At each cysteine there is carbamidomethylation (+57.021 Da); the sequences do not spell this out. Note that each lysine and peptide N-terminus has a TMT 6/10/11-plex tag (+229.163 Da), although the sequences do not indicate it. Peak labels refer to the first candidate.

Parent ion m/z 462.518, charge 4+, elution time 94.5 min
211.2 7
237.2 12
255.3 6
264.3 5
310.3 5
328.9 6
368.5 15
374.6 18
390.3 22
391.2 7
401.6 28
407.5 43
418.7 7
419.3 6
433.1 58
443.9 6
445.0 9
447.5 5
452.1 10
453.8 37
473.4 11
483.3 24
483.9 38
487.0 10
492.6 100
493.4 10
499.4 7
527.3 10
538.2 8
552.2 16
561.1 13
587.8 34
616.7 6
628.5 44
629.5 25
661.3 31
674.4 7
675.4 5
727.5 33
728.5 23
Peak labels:
390.3	y3
527.3	y4
264.3	y4++
674.4	y5
443.9	y7++
492.6	y8++
561.1	y9++
374.6	y9+++
407.5	y10+++
499.4	b3
628.5	b4
727.5	b5
433.1	b6++
538.2	b8++
587.8	b9++
661.3	b10++
487.0	b11+++
483.3	y8-H2O++ or y12+++
391.2	y3 isotope
Top candidate: LGVEVHPLVFHTNR
Confidence in the match: confident, 99%
Modified residues: only the fixed ones; Molecular formula: C82[13C]4H136N23[15N]O21; Calculated monoisotopic mass: 1846.0416 Da; Share of listed intensity explained: 62%; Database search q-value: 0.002; From protein: GTP-binding nuclear protein Ran (RAN, P62826); Protein positions: 43-56

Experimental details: Derived from Homo sapiens. Experimental condition: run type: fraction series; strain: Jurkat; material: cells; health: T-cell acute lymphoblastic leukemia cell line; time: 4 hours; tmt channels: vehicle (DMSO) x3, ALV1 1 µM, ALV2 1 µM; fraction: 12. Digestion protease: trypsin. Acquisition details: instrument Orbitrap Fusion Lumos, fragmentation CID. MS2 resolution: low (0.5 m/z tolerance).